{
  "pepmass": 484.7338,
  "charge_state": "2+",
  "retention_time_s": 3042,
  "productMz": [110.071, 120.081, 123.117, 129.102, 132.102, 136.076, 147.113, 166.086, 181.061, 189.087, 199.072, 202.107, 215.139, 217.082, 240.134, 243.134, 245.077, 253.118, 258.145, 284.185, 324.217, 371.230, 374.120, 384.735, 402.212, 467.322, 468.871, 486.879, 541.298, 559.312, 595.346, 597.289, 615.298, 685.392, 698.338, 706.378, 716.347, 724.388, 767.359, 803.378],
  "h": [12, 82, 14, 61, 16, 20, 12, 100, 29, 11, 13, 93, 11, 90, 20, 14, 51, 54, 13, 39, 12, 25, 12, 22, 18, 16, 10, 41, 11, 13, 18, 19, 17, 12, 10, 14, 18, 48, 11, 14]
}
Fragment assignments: 166.086 is y1; 253.118 is y2; 595.346 is y5; 724.388 is y6; 245.077 is b2; 374.120 is b3; 615.298 is b5; 716.347 is b6; 803.378 is b7; 706.378 is y6-18; 597.289 is b5-18; 698.338 is b6-18; 217.082 is a2; 189.087 is internal-TS; 215.139 is internal-IT; 240.134 is internal-EK-18; 258.145 is internal-EK; 371.230 is internal-EKI; 120.081 is imm F
Peptide call: DEEKITSF
Reliability: firm
Modifications: none; Backbone bonds with an ion: 5 of 7; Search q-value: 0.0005; Observed mass: 967.453 Da; Order not fixed by the main ion series: D1-E2, K4-I5

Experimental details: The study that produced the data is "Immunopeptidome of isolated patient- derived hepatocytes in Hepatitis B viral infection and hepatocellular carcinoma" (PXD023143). organism=Homo sapiens. Sample details: extract: HLA-I bound peptides (immunoprecipitation). Sample preparation did not include digestion with a protease. The mass spectrometer used was Orbitrap Fusion Lumos, with HCD as the fragmentation method.